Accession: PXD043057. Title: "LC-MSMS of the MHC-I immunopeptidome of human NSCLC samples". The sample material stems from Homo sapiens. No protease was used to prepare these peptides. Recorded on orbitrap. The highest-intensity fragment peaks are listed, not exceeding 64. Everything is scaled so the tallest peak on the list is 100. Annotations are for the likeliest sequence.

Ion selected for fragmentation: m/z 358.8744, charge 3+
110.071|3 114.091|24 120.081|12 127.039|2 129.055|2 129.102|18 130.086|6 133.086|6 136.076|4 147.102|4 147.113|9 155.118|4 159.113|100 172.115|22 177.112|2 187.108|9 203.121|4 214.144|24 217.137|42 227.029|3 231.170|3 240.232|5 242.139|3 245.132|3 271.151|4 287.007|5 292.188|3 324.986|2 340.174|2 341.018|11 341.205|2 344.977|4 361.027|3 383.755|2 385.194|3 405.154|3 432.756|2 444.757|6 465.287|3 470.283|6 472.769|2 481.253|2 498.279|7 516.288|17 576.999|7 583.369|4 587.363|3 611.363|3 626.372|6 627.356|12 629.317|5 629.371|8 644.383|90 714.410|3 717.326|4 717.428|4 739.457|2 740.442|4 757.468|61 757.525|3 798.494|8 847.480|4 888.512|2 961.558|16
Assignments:
147.113: y(1)
587.363: y(5)
644.383: y(6)
757.468: y(7)
888.512: y(8)
444.757: y(8)++
187.108: b(2)
129.102: y(1)-H2O
130.086: y(1)-NH3
627.356: y(6)-NH3
740.442: y(7)-NH3
159.113: a(2)
217.137: internal-ML-CO
245.132: internal-ML
271.151: internal-RN
385.194: internal-GGRN
Suggested sequence: SVMLGGRNIK [99%]
Modifications: none
Calculated monoisotopic mass: 1073.6015 Da
Precursor mass error: -0.2 ppm
Matched intensity: 57%
Bond coverage: 5 of 9
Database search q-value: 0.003
Taxon: Homo sapiens
Stretches of unproven order: S1-V2, G6-I9